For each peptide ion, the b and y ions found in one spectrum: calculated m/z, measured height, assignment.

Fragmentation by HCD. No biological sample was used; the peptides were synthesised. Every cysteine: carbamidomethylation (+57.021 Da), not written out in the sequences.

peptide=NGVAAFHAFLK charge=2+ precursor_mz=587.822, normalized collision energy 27
147.113   19.4 "y1"
172.072   38.5 "b2"
260.197   7.5 "y2"
271.140   56.5 "b3"
342.177   7.4 "b4"
381.719   1.0 "y6^2"
407.265   4.8 "y3"
413.214   3.1 "b5"
417.237   3.9 "y7^2"
452.756   15.5 "y8^2"
502.290   12.9 "y9^2"
530.801   15.0 "y10^2"
560.283   1.8 "b6"
615.361   12.1 "y5"
697.342   1.9 "b7"
762.430   20.7 "y6"
768.379   3.3 "b8"
833.467   31.0 "y7"
904.504   100.0 "y8"
915.447   5.9 "b9"
1003.572   5.1 "y9"
1028.531   5.1 "b10"
1060.594   2.4 "y10"

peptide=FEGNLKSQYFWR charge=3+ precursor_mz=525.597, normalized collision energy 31
175.119   9.2 "y1"
254.637   0.5 "y3^2"
277.118   27.2 "b2"
334.140   2.0 "b3"
361.198   13.5 "y2"
448.183   1.0 "b4"
507.761   22.2 "y7^2"
508.267   33.1 "y3"
561.267   0.8 "b5"
564.303   13.4 "y8^2"
621.325   6.7 "y9^2"
649.836   91.3 "y10^2"
671.330   26.6 "y4"
714.357   47.1 "y11^2"
799.389   19.8 "y5"
886.421   100.0 "y6"
1014.516   30.3 "y7"
1067.516   0.8 "b9"
1127.600   4.3 "y8"

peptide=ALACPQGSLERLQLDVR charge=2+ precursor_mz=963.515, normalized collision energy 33
175.119   18.9 "y1"
185.128   8.3 "b2"
256.166   7.1 "b3"
274.187   100.0 "y2"
389.214   2.3 "y3"
416.196   2.7 "b4"
643.365   2.0 "y11^2"
743.441   2.0 "y6"
755.920   3.4 "y13^2"
871.454   4.7 "y15^2"
1183.589   3.0 "b11"
1285.722   2.0 "y11"
1652.842   72.6 "b15"
1751.911   2.7 "b16"

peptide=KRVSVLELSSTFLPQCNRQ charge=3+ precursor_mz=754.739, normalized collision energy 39
147.076   55.9 "y1"
303.178   2.8 "y2"
401.685   14.9 "y6^2"
406.753   6.2 "b7^2"
417.220   5.6 "y3"
458.227   3.5 "y7^2"
463.295   8.1 "b8^2"
506.811   4.0 "b9^2"
570.372   7.1 "b5"
577.251   17.5 "y4"
683.456   11.4 "b6"
705.310   11.4 "y5"
802.362   100.0 "y6"
812.499   24.8 "b7"
915.447   14.5 "y7"
925.583   6.0 "b8"
1062.515   9.2 "y8"

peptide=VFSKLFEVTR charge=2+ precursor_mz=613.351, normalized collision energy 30
175.119   11.9 "y1"
247.144   29.6 "b2"
276.167   4.5 "y2"
334.176   8.7 "b3"
375.235   13.1 "y3"
446.766   24.0 "y7^2"
462.271   5.7 "b4"
490.282   59.0 "y8^2"
504.278   18.5 "y4"
563.816   59.1 "y9^2"
575.355   17.7 "b5"
651.346   84.5 "y5"
722.424   3.7 "b6"
764.430   100.0 "y6"
851.466   3.4 "b7"
892.525   25.2 "y7"
979.557   91.0 "y8"
1126.625   8.0 "y9"

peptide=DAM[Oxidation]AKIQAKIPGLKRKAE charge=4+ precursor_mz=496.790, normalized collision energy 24
148.060   15.6 "y1"
187.071   18.0 "b2"
334.107   10.5 "b3"
380.580   1.9 "y10^3"
387.694   3.7 "b7^2"
404.259   3.6 "y11^3"
405.144   2.8 "b4"
446.945   3.1 "y12^3"
449.777   21.3 "y8^2"
484.640   4.0 "y13^3"
506.319   10.8 "y9^2"
527.338   11.3 "y14^3"
543.802   3.9 "b10^2"
551.017   65.2 "y15^3"
570.367   3.7 "y10^2"
600.029   100.0 "y16^3"
605.885   13.2 "y11^2"
613.033   4.5 "b17^3"
623.708   4.7 "y17^3"
669.914   3.2 "y12^2"
898.547   2.9 "y8"

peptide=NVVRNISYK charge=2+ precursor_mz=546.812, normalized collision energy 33
147.113   100.0 "y1"
214.119   22.8 "b2"
292.169   9.5 "b5^2"
310.176   39.7 "y2"
397.208   19.3 "y3"
440.256   7.9 "y7^2"
583.331   23.0 "b5"
696.415   24.9 "b6"
780.436   10.3 "y6"
783.447   77.5 "b7"
879.505   56.1 "y7"
946.510   50.0 "b8"

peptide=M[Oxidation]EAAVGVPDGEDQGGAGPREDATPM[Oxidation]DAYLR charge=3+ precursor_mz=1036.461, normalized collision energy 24
175.119   2.2 "y1"
277.085   27.3 "b2"
348.122   45.7 "b3"
419.159   53.2 "b4"
518.228   37.7 "b5"
522.303   13.1 "y4"
575.249   33.6 "b6"
674.318   54.3 "b7"
804.378   3.0 "y14^2"
868.407   1.5 "y16^2"
881.419   1.4 "y7"
896.918   1.7 "y17^2"
960.947   7.8 "y18^2"
1018.461   3.3 "y19^2"
1053.503   4.5 "y9"
1111.493   10.6 "y21^2"
1168.530   1.1 "y10"
1169.006   1.5 "y22^2"
1217.532   100.0 "y23^2"
1267.067   6.1 "y24^2"
1295.577   44.2 "y25^2"
1297.573   6.6 "y11"
1345.112   11.0 "y26^2"
1380.630   4.9 "y27^2"
1416.149   2.3 "y28^2"